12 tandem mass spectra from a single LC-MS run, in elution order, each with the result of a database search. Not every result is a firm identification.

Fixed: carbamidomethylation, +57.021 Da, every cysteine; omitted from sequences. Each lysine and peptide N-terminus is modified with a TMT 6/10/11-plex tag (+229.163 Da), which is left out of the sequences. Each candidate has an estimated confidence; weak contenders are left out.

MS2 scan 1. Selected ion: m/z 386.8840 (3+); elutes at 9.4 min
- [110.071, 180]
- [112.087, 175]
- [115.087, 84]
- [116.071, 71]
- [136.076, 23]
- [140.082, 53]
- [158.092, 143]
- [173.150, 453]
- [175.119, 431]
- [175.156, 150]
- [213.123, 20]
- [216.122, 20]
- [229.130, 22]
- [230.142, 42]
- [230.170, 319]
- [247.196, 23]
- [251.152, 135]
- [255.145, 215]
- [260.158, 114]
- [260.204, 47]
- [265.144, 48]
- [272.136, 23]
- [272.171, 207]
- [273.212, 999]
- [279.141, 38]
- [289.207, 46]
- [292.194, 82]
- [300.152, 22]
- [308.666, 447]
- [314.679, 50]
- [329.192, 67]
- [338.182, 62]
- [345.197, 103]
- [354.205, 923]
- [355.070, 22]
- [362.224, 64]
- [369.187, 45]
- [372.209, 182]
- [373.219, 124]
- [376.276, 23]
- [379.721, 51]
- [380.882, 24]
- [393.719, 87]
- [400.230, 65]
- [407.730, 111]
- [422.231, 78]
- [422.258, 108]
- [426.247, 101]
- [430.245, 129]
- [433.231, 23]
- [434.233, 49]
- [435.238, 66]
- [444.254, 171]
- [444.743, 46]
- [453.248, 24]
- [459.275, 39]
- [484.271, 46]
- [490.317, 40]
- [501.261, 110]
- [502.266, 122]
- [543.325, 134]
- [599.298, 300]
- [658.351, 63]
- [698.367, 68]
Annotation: Imm-R-NH3 112.087; y1-NH3 158.092; y1 175.119; tag ion 230.170; b2²⁺ 251.152; y2-NH3 255.145; y2 272.171; b3-NH3²⁺ 300.152; b3²⁺ 308.666; b1 345.197; y3 373.219; prec-H2O³⁺ 380.882; b5²⁺ 393.719; y7²⁺ 407.730; y4-H2O 426.247; b6-H2O²⁺ 435.238; y4 444.254; b2-NH3 484.271; y5 543.325; b3-NH3 599.298; y6 658.351; b4-NH3 698.367
Best candidate: DRN[Deamidated]VATPR, very high, 99%
Cleavages seen: 7 of 7
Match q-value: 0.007

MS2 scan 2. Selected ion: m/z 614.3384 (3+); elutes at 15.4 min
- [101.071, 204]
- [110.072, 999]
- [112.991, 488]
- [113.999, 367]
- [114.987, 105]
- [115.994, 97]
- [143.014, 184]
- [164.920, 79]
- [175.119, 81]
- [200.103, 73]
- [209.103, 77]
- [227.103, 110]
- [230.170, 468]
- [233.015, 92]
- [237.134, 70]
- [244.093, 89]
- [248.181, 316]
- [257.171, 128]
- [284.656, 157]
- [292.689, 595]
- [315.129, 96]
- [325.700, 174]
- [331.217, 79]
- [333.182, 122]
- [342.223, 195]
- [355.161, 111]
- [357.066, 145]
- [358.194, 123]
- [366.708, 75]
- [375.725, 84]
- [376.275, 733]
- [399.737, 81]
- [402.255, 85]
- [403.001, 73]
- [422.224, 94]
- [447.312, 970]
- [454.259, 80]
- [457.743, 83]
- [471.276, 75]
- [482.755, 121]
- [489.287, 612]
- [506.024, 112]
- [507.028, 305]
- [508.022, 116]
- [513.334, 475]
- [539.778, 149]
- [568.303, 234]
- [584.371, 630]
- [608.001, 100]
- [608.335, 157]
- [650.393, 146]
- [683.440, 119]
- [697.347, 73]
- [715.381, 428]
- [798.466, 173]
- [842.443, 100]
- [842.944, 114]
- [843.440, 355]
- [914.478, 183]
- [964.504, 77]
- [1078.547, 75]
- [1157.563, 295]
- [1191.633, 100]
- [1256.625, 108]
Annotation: Imm-Q 101.071; Imm-H 110.072; int QA 200.103; int HA 209.103; int PE 227.103; tag ion 230.170; int VH 237.134; int QD 244.093; y3²⁺ 292.689; int AQD 315.129; b1 331.217; y4²⁺ 342.223; int PEQ 355.161; y1 376.275; y5²⁺ 399.737; b2 402.255; y2 447.312; b3-H2O 471.276; b3 489.287; y3 584.371; prec-H2O³⁺ 608.001; prec-H2O³⁺+i 608.335; y4 683.440; b11²⁺ 697.347; b5 715.381; y5 798.466; b6 843.440; b7 914.478; b9 1157.563; b10 1256.625
Best candidate: TASPEQAQDVHAK selected as M+1, very high, 99%
Cleavages seen: 11 of 12
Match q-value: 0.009

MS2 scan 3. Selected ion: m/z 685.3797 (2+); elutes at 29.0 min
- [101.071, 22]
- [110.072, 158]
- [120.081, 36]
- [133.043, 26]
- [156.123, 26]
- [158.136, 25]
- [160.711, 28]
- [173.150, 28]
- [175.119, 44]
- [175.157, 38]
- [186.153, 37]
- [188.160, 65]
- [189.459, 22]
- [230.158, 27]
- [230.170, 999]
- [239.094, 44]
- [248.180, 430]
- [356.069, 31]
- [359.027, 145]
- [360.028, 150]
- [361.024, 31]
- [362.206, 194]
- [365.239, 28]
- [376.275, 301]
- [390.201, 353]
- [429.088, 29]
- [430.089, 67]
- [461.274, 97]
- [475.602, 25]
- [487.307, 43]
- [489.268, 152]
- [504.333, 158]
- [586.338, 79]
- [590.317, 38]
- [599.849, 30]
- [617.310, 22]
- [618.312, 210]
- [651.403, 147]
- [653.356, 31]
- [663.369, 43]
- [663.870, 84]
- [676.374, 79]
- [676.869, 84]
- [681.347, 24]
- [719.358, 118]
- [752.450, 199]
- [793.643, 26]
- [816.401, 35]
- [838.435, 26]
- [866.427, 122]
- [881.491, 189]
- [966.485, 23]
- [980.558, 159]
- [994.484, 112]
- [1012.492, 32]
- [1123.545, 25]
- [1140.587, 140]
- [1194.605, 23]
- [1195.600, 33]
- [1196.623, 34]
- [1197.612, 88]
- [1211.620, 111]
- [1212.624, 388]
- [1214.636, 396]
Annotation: Imm-Q 101.071; Imm-F 120.081; Imm-C(cam) 133.043; tag ion 230.170; a1 362.206; y1 376.275; b1 390.201; a2 461.274; y2-NH3 487.307; b2 489.268; y2 504.333; a3 590.317; b3 618.312; y3 651.403; prec-H2O²⁺ 676.374; prec-NH3²⁺ 676.869; b4 719.358; y4 752.450; a5 838.435; b5 866.427; y5 881.491; a6 966.485; y6 980.558; b6 994.484
Best candidate: CVETFQK, very high, 99%
Cleavages seen: 6 of 6

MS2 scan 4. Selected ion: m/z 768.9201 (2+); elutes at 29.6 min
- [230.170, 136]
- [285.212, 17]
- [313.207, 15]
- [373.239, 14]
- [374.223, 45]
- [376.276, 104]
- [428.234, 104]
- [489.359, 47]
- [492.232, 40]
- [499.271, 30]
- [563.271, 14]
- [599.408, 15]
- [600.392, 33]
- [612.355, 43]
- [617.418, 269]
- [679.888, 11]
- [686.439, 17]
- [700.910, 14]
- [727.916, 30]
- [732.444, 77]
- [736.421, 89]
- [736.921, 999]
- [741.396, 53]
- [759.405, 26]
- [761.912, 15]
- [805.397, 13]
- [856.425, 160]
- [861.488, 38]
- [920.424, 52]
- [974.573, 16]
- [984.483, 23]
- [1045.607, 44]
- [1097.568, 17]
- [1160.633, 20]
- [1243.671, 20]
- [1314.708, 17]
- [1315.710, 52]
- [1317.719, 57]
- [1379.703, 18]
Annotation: tag ion 230.170; y1 376.276; b2-CH4SO 428.234; y2 489.359; b2 492.232; b3-CH4SO 499.271; b3 563.271; y3-H2O 599.408; y3-NH3 600.392; b4-CH4SO 612.355; y3 617.418; y4 732.444; prec-CH4SO²⁺ 736.921; b5-CH4SO 741.396; b5 805.397; b6-CH4SO 856.425; y5 861.488; b6 920.424; y6 974.573; b7-CH4SO 984.483; y7 1045.607; b8-CH4SO 1097.568; y8 1160.633
Best candidate: M[Oxidation]DALEN[Deamidated]QLK, very high, 99%
Cleavages seen: 8 of 8
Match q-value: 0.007

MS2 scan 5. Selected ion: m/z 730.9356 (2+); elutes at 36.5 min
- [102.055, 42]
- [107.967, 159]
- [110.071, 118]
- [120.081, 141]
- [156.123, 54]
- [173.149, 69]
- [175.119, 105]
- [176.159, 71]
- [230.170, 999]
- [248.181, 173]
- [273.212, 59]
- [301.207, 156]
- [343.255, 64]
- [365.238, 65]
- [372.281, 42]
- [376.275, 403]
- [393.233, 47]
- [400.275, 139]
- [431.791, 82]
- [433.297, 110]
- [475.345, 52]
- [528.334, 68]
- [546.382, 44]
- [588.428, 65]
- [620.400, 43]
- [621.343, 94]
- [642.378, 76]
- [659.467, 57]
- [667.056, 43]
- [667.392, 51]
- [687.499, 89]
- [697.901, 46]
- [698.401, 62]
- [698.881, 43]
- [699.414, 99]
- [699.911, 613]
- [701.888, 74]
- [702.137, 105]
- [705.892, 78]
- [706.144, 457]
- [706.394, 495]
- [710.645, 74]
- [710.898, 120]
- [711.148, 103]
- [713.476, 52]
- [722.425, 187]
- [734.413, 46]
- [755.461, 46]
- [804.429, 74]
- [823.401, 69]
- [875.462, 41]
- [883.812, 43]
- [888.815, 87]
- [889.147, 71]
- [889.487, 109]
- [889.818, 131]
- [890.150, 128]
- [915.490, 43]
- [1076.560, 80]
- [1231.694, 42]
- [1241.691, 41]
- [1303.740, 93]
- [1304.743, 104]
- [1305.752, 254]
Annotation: tag ion 230.170; a1 273.212; b1 301.207; a2 372.281; y1 376.275; b2 400.275; y2 433.297; b3 528.334; y3 546.382; b4 642.378; prec-NH3²⁺ 722.425; b5 755.461; b6 915.490
Best candidate: AVQNLCLGK, very high, 99%
Cleavages seen: 8 of 8

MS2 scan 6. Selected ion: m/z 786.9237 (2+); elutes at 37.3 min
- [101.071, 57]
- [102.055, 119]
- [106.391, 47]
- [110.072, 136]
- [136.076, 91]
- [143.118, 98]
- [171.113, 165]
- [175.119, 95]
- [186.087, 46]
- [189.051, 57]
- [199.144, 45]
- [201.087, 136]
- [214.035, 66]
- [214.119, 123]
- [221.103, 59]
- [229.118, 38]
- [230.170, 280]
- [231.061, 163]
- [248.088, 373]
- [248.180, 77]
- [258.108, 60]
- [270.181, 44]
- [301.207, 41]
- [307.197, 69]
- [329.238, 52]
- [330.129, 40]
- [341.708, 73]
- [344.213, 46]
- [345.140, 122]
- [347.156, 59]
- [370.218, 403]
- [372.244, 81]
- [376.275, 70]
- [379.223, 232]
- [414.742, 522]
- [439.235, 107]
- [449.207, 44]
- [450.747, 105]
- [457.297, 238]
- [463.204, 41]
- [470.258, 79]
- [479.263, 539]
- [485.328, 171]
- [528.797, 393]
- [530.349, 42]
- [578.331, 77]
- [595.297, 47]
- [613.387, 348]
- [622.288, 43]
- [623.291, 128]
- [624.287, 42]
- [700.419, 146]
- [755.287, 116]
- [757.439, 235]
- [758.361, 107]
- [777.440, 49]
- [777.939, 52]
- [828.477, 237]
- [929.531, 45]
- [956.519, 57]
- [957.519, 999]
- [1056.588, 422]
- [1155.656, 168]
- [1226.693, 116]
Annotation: Imm-Q 101.071; Imm-E 102.055; tag ion 230.170; y2-NH3 231.061; y2 248.088; int GAE 258.108; int VVA 270.181; b1 301.207; y3-NH3 330.129; int SGAE 345.140; y3 347.156; b2 372.244; b3 485.328; b4 613.387; b5 700.419; b6 757.439; b7 828.477; a8 929.531; b8 957.519; b9 1056.588; b10 1155.656; b11 1226.693
Best candidate: AALQSGAEVVAVND, very high, 99%
Cleavages seen: 12 of 13

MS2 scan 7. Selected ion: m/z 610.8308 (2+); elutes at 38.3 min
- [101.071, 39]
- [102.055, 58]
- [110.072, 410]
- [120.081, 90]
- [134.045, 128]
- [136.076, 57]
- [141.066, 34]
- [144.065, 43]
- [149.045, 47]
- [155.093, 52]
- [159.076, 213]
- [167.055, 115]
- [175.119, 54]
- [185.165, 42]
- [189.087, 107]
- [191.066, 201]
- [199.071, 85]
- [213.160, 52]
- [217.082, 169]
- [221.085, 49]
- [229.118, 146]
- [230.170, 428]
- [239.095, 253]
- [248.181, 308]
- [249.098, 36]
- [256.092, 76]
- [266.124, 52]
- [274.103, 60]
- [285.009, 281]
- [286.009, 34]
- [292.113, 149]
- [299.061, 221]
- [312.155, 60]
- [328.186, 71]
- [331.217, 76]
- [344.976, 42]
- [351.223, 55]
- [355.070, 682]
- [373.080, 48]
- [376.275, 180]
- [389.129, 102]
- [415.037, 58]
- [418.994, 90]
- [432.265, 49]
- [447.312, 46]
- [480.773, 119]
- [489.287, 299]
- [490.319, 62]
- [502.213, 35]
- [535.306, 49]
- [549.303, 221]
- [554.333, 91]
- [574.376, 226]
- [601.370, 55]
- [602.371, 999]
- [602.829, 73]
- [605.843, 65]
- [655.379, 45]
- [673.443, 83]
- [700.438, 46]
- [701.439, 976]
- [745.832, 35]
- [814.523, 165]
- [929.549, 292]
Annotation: y1 134.045; y2 191.066; tag ion 230.170; y3-H2O 274.103; y3 292.113; int VLD 328.186; b1 331.217; y4-H2O 389.129; b2 432.265; b3 489.287; y5-H2O 502.213; a4 574.376; b4 602.371; a5 673.443; b5 701.439; b6 814.523; b7 929.549
Best candidate: TTGIVLDTGD, very high, 99%
Cleavages seen: 9 of 9

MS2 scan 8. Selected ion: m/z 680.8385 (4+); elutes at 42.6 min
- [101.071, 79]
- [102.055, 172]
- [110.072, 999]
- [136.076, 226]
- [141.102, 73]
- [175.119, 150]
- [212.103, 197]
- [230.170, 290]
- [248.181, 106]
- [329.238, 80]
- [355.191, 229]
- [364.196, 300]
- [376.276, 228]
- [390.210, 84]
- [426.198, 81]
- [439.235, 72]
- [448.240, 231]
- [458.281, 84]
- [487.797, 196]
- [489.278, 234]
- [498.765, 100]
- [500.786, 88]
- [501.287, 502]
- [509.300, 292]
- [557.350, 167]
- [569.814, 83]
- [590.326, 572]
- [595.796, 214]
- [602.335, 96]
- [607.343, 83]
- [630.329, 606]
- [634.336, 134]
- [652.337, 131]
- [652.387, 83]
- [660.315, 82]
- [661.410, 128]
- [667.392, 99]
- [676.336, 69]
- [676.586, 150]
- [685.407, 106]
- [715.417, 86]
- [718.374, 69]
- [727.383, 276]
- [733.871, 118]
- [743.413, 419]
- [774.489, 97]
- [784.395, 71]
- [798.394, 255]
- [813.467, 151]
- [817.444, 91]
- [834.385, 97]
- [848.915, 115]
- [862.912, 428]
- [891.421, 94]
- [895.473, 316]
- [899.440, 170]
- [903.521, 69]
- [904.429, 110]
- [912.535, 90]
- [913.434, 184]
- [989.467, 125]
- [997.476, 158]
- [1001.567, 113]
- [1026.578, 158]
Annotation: Imm-E 102.055; Imm-H 110.072; Imm-Y 136.076; y1 175.119; int PN 212.103; tag ion 230.170; b1 329.238; y6-H2O²⁺ 355.191; y6²⁺ 364.196; y3 390.210; y11³⁺ 426.198; y8-H2O²⁺ 439.235; y8²⁺ 448.240; y4 489.278; y9²⁺ 498.765; b3 501.287; y5 590.326; a4 602.335; b4 630.329; prec-H2O⁴⁺ 676.336; prec-NH3⁴⁺ 676.586; a5 715.417; y6 727.383; b5 743.413; y14²⁺ 834.385; y8 895.473; y17²⁺ 989.467
Best candidate: VGDELPNVDLYEETPAHTVNTR with a sodium ion in place of a proton (+21.982 Da); the site is not settled, high, 90%

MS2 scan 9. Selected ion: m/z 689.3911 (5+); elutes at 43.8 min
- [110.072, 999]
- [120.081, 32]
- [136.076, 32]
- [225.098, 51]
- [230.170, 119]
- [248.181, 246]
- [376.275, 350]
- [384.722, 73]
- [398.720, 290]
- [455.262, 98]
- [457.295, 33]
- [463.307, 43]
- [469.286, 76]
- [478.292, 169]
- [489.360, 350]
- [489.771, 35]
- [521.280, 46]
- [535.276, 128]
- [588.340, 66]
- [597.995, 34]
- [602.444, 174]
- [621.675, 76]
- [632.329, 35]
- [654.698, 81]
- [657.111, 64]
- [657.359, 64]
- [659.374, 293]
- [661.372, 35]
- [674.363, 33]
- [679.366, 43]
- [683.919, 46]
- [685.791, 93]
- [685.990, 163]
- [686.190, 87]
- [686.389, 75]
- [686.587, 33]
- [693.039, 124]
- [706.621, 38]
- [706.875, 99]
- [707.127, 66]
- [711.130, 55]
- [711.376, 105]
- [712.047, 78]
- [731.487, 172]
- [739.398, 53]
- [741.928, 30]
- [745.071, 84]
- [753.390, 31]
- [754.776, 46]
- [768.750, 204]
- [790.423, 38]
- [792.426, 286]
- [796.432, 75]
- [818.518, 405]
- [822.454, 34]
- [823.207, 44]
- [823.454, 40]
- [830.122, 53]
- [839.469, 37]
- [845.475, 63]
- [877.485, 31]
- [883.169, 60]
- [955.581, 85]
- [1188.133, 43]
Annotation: Imm-H 110.072; int SH 225.098; tag ion 230.170; y1 376.275; y6-H2O²⁺ 469.286; y6²⁺ 478.292; y2 489.360; y3 602.444; y4 731.487; y5 818.518; y6 955.581
Best candidate: RINM[Oxidation]AHLCIAGSHAVNGVARIHSEILK selected as M+1, low, 45% or RINM[Oxidation]AHLCIAGSHAVN[Deamidated]GVARIHSEILK, very low, 10%

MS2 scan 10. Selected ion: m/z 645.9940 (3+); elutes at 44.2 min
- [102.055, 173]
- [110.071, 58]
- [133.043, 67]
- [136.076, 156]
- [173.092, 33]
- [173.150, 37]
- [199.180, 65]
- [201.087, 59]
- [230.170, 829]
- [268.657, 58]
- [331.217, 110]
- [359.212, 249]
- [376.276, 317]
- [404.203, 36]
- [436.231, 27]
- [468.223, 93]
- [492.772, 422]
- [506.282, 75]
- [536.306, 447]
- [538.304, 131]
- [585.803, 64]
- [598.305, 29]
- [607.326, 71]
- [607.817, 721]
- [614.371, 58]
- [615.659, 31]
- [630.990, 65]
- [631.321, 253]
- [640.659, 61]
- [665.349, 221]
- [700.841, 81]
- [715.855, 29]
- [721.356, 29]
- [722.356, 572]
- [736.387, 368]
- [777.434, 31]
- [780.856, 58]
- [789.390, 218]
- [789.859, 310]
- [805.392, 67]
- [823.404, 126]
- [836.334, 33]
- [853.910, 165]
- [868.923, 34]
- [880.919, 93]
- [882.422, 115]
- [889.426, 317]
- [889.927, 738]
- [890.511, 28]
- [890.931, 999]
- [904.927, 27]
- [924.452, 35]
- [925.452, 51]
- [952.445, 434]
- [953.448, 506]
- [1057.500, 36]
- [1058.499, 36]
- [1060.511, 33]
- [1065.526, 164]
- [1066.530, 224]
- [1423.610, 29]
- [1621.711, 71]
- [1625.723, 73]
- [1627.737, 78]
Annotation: no ion series assigned
Best candidate: no reliable match

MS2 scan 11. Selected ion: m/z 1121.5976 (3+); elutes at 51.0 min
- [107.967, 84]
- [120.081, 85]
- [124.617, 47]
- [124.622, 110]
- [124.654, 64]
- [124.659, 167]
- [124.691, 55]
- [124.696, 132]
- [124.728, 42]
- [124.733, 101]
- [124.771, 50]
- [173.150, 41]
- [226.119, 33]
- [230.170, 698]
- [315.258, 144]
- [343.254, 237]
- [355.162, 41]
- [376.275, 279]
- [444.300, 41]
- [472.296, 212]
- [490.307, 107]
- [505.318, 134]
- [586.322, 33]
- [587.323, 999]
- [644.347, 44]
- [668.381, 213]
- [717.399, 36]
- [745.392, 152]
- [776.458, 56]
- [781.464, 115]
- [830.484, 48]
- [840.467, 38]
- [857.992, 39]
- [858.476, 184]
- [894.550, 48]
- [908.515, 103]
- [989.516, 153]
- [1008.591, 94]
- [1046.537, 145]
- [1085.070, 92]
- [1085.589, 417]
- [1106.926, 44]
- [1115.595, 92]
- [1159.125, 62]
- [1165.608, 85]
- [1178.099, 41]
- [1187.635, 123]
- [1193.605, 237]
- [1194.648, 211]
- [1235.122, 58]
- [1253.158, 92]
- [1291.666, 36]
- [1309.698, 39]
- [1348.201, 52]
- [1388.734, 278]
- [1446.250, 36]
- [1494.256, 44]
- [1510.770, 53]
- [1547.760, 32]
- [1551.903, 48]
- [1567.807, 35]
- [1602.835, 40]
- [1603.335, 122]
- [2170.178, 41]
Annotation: Imm-F 120.081; int PGA 226.119; tag ion 230.170; a1 315.258; b1 343.254; int PGAE 355.162; y1 376.275; a2 444.300; b2 472.296; y2 505.318; b3 587.323; b4 644.347; y3 668.381; a5 717.399; b5 745.392; y9²⁺ 776.458; y4 781.464; a6 830.484; b6-H2O 840.467; y10²⁺ 857.992; b6 858.476; y5 894.550; y11²⁺ 908.515; b7 989.516; y6 1008.591; b8 1046.537; b16²⁺ 1085.070; y15²⁺ 1085.589; prec-H2O³⁺ 1115.595; y16²⁺ 1159.125; a9 1165.608; b18²⁺ 1178.099; y17²⁺ 1187.635; b9 1193.605; y8 1194.648; b19²⁺ 1235.122; y18²⁺ 1253.158; b20²⁺ 1291.666; y19²⁺ 1309.698; b21²⁺ 1348.201; y21²⁺ 1388.734; y22²⁺ 1446.250; b23²⁺ 1494.256; y23²⁺ 1510.770; b13 1547.760; y9 1551.903; y15 2170.178
Best candidate: IEN[Deamidated]GTIMGFPGAETYKGENLLYEK, very high, 99%
Cleavages seen: 19 of 23
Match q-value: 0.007

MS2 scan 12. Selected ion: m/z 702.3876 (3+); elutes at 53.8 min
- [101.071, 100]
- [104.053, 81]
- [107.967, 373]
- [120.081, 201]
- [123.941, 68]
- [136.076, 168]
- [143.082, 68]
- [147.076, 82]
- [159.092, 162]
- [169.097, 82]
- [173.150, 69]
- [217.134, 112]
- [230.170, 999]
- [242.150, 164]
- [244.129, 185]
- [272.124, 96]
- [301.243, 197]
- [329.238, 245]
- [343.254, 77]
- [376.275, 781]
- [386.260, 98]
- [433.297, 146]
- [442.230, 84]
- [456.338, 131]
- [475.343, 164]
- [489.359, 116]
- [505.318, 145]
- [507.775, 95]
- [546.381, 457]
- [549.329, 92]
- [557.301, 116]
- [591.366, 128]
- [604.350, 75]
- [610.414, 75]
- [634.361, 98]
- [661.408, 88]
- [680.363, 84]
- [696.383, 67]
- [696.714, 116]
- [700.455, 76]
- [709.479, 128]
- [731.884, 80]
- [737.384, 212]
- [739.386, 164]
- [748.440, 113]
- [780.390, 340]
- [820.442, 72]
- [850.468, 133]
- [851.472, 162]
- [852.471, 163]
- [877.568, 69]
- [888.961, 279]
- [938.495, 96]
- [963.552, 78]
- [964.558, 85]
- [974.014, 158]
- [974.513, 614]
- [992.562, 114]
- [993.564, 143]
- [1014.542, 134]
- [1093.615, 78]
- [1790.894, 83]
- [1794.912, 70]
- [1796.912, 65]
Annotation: no ion series assigned
Best candidate: unknown

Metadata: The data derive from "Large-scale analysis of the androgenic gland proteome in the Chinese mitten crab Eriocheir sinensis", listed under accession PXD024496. The sample comes from Eriocheir sinensis. Proteome profiling of the androgenic gland of the Chinese mitten crab, part of a genome project that combined multiple omics to study sexual development. Androgenic gland samples from three crabs were analysed with no experimental groups. Enzyme used for proteolysis: trypsin. The mass spectrometer used was Q Exactive HF, with HCD as the fragmentation method.